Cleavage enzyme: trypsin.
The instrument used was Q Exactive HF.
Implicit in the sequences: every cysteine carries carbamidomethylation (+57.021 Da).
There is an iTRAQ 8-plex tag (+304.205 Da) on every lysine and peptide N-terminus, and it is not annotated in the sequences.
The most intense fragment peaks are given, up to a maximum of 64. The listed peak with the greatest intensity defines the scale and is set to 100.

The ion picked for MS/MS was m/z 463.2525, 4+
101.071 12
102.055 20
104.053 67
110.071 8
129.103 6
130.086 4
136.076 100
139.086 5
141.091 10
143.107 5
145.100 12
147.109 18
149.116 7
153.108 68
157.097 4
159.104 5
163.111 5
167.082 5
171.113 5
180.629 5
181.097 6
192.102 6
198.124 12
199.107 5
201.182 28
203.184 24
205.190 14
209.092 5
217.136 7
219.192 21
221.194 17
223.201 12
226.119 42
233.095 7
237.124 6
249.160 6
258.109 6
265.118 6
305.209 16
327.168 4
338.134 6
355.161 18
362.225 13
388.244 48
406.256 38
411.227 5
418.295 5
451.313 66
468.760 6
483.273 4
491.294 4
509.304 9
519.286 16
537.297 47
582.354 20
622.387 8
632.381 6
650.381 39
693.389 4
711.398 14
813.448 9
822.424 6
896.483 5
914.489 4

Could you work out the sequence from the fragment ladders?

Precursor neutral mass is 1848.981 Da (m/z 463.2525, charge state 4+).

Stepping through the y ions from the C-terminus, beginning from water plus a proton (19.018):
y1 451.313: +432.295 = K(+304.21)
y2 582.354: +131.041 = M
y3 711.398: +129.044 = E
Between the last y ion and the whole peptide (MH+): 1138.59 = a stretch that the mass alone does not identify

Reading the b ions from the N-terminus, with a proton (1.007) as the start:
b1 406.256: +405.249 = T with the terminal +304.21
b2 537.297: +131.041 = M
b3 650.381: +113.084 = L/I
b4 813.448: +163.067 = Y
b5 914.489: +101.041 = T

The complement of y 711.398 lies 225.11 from b 914.489: maybe P + Q; order not shown

Together the steps give TMLYT<gap 225.11>EMK, with each open stretch written as its mass. Each L may be isoleucine.

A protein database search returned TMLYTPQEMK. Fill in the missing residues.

The gap of 225.11 is PQ, calculated 225.111.
Its calculated mass is 1848.994 Da, and the precursor gives 1848.981.

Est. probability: 99%
Ion assignments:
101.071: immonium Q
102.055: immonium E
104.053: immonium M
136.076: immonium Y
171.113: int. TP-28
181.097: int. TP-18
198.124: int. PQ-28
199.107: int. TP
226.119: int. PQ
237.124: int. YT-28
265.118: int. YT
305.209: cleaved tag
355.161: int. PQE
406.256: b_1
411.227: y_4-18^2
451.313: y_1
468.760: y_5^2
509.304: a_2
519.286: y_6^2
537.297: b_2
582.354: y_2
622.387: a_3
632.381: b_3-18
650.381: b_3
693.389: y_3-18
711.398: y_3
813.448: b_4
822.424: y_4-17
896.483: b_5-18
914.489: b_5